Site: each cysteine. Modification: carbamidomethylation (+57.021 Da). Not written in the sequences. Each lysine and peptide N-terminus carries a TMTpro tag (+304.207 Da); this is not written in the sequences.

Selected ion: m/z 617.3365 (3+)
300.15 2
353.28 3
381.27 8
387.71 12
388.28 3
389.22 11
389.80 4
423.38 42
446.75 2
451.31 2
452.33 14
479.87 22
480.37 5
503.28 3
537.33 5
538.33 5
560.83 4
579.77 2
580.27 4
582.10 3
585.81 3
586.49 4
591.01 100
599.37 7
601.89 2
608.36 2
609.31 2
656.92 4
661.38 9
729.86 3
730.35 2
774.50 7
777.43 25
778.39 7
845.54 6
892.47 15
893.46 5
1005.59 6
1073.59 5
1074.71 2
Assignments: 451.31 y3 +EFR | 609.31 y5 +AS | 777.43 y7 +PA | 389.22 y7^2+ | 892.47 y8 +D | 446.75 y8^2+ | 1005.59 y9 +L | 503.28 y9^2+ | 661.38 b4 | 774.50 b5 +L | 387.71 b5^2+ | 845.54 b6 +A | 423.38 b6^2+ | 479.87 b7^2+ +L | 1073.59 b8 +D | 537.33 b8^2+ | 656.92 b11^2+ +PAA | 778.39 y7 M+1 | 893.46 y8 M+1 | 1074.71 b8 M+1
Candidate: DGIALALDPAASEFR [almost certain]
Monoisotopic mass: 1848.9906 Da | Error: -1.6 ppm | Explained intensity: 51% | Bond coverage: 8 of 14 | Protein's organism: Streptomyces formicae | Measured neutral mass: 1848.988 Da

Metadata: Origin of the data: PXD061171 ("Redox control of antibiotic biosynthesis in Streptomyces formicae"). The sample is from Streptomyces formicae. The sample: material: whole-cell biomass; medium: SFM agar; time: 5 days growth. Cleaved with trypsin. Setup: Orbitrap Eclipse, CID. Fragment m/z values are accurate only to about 0.5.